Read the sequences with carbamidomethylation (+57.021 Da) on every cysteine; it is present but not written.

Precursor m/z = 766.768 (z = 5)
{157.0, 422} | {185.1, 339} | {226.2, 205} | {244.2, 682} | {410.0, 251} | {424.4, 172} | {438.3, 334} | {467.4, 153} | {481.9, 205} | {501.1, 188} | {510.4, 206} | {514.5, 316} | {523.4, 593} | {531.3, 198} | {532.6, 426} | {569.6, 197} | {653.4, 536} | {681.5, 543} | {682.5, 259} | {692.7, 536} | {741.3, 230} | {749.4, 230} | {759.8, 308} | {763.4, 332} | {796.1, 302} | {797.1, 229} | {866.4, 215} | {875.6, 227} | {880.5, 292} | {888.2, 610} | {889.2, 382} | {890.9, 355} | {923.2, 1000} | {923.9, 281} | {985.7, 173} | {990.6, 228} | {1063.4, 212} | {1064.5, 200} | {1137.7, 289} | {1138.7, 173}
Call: SPQNSHSHSTPSSSVRPNS(ph)PSPTALAFGDHPIVQPK via the M+1 peak - 45%; SPQNSHSHSTPSS(ph)SVRPNSPSPTALAFGDHPIVQPK via the M+1 peak - 10%; SPQNSHSHSTPSSS(ph)VRPNSPSPTALAFGDHPIVQPK via the M+1 peak - 10%; SPQNSHSHSTPS(ph)SSVRPNSPSPTALAFGDHPIVQPK via the M+1 peak - 10%
Same sequence; the site is what is uncertain.
Neutral mass: 3828.804 Da (M+1 peak)
Peak annotations for the leading candidate:
244.2: y(2) +PK
681.5: y(6)
410.0: y(7)(2+) +H
467.4: y(8)(2+) +D
990.6: y(9) +G
1137.7: y(10) +F
569.6: y(10)(2+)
796.1: y(15)(2+)
888.2: y(17)(2+) +PS
985.7: y(28)(3+)
185.1: b(2) +SP
438.3: b(8)(2+)
481.9: b(9)(2+) +S
1063.4: b(10) +T
532.6: b(10)(2+)
226.2: y(2)-H2O
157.0: a(2) or b(3)(2+)
763.4: parent-H2O(5+)
682.5: y(6)+i
1138.7: y(10)+i

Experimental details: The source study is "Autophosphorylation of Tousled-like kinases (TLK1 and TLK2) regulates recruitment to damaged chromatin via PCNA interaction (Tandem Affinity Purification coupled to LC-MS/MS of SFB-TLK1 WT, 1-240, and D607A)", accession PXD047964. This sample is of Homo sapiens origin. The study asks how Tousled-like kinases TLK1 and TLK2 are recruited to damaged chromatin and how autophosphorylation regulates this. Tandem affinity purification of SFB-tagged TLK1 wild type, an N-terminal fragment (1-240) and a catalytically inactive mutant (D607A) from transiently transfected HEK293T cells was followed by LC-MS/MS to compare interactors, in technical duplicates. Conditions of this sample: strain: HEK293T; material: cells; treatment: tandem affinity purification with SFB-TLK1 bait; extract: streptavidin and S-protein affinity purified complexes. Proteolysis was carried out with trypsin. The measurements were made on Orbitrap Fusion Lumos. Fragment m/z values are accurate only to about 0.5.